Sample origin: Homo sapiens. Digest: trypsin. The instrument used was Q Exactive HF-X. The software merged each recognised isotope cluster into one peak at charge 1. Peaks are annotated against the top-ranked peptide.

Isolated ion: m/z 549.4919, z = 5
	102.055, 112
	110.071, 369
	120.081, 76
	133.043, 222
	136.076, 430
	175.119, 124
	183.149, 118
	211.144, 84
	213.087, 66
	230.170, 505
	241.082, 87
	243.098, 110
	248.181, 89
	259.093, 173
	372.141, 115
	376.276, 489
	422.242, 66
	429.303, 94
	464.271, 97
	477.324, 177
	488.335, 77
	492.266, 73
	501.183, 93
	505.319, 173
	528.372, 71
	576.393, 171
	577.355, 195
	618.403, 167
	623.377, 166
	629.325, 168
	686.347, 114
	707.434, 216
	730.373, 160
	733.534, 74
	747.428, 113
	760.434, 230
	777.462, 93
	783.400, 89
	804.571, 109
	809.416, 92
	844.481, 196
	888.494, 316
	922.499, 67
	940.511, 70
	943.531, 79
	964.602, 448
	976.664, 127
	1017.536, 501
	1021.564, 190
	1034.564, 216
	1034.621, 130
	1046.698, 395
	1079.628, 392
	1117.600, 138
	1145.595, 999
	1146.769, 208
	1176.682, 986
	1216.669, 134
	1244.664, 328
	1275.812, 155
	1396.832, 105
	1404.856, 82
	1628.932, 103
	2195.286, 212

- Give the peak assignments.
  - 102.055: Imm-E
- 110.071: Imm-H
- 120.081: Imm-F
- 133.043: Imm-C(cam)
- 136.076: Imm-Y
- 213.087: int. PD
- 230.170: tag ion
- 376.276: y1
- 429.303: int. AK[TMT6plex]
- 623.377: b3
- 733.534: y2
- 760.434: b4
- 804.571: y3
- 888.494: b5
- 964.602: y4
- 1017.536: b6
- 1079.628: y5
- 1117.600: a7
- 1145.595: b7
- 1176.682: y6
- 1216.669: a8
- 1244.664: b8

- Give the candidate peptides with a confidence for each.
  [TMT6plex]-FVFHQEQVYC[Carbamidomethyl]PDC[Carbamidomethyl]AK[TMT6plex]K[TMT6plex] - 99%

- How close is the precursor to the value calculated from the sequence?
  That is an error of 0.0 ppm, since the calculated m/z is 549.4919.

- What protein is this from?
  Isoform 1 of Four and a half LIM domains protein 1 (FHL1, Q13642-1), residues 264 to 279 (other genes whose proteins hold it: 2).